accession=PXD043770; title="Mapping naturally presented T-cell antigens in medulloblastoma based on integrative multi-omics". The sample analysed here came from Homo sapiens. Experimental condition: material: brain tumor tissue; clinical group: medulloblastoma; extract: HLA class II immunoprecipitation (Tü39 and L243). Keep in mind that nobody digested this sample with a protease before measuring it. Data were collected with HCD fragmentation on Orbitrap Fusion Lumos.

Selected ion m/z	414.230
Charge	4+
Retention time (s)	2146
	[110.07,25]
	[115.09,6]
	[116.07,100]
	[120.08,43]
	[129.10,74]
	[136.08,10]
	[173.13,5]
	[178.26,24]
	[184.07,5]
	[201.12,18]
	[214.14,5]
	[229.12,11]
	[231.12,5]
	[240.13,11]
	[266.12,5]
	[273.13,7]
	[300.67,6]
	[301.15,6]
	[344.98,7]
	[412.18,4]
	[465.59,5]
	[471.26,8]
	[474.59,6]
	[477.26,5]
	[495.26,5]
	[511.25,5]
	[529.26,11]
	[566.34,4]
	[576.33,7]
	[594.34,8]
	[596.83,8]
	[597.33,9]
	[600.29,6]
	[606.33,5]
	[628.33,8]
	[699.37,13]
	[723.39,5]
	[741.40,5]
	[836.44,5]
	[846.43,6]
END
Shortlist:
- VEKGDVAFVKHQTVP 90%
Chemical formula: C75H120N20O22
Calculated monoisotopic mass: 1652.8886 Da
Share of listed intensity explained: 52%
Backbone bonds with an ion: 6 of 14
Protein: Serotransferrin (TF, P02787)
Position in protein: 544-558
Protein's organism: Homo sapiens
Precursor neutral mass: 1652.891 Da
Residues the ladder does not order: V1-E2, K3-D5, V9-V14
Identified fragments: 116.07 y(1), 229.12 b(2), 529.26 b(5), 628.33 b(6), 699.37 b(7), 846.43 b(8), 511.25 b(5)-H2O, 596.83 b(11)-H2O++, 201.12 a(2), 266.12 int(HQ), 301.15 int(KGD), 110.07 imm H, 120.08 imm F, 597.33 b(11)-H2O++ isotope